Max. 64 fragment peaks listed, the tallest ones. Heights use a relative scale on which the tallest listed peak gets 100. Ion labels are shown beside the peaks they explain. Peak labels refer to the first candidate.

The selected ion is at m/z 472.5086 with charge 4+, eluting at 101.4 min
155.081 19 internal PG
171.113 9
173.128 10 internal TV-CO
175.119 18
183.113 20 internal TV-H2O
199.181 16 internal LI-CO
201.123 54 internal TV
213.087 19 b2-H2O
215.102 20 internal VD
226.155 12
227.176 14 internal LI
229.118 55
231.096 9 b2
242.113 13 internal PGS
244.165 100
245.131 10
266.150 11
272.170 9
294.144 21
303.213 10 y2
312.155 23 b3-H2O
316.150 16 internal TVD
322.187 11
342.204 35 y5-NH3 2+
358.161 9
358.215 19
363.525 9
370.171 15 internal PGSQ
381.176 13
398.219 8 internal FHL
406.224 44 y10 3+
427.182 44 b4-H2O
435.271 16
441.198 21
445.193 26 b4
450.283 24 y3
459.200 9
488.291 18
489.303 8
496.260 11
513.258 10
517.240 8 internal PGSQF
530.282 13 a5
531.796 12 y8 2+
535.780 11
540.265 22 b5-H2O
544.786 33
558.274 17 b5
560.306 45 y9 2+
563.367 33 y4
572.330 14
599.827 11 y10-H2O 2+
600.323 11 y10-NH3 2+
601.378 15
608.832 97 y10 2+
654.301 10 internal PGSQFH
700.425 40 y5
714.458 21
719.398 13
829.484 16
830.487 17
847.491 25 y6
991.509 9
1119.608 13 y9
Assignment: ETVDLIPGSQFHLFRK
Probability correct: 99%
PTMs: none
Molecular formula: C87H135N23O24
Error: +0.1 ppm
Explained intensity: 59%
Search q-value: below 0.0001
Taxon: Ruegeria pomeroyi
Measured neutral mass: 1886.005 Da
Residues the ladder does not order: E1-T2, V3-D4, S9-Q10, R15-K16
Probably mixed in: LDLIMIPK, charge 2, m/z 471.79; its peaks: 229.118 b2, 244.165 y2, 488.291 y4, 601.378 y5, 714.458 y6, 829.484 y7

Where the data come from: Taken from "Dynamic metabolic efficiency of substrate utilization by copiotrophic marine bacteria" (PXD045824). Species in the dataset: Alteromonas macleodii and Ruegeria pomeroyi DSS-3. Sample conditions: strain: DSS-3; material: cells; medium: glucose + acetate. Proteins were digested with trypsin. The measurements were made on Orbitrap Fusion.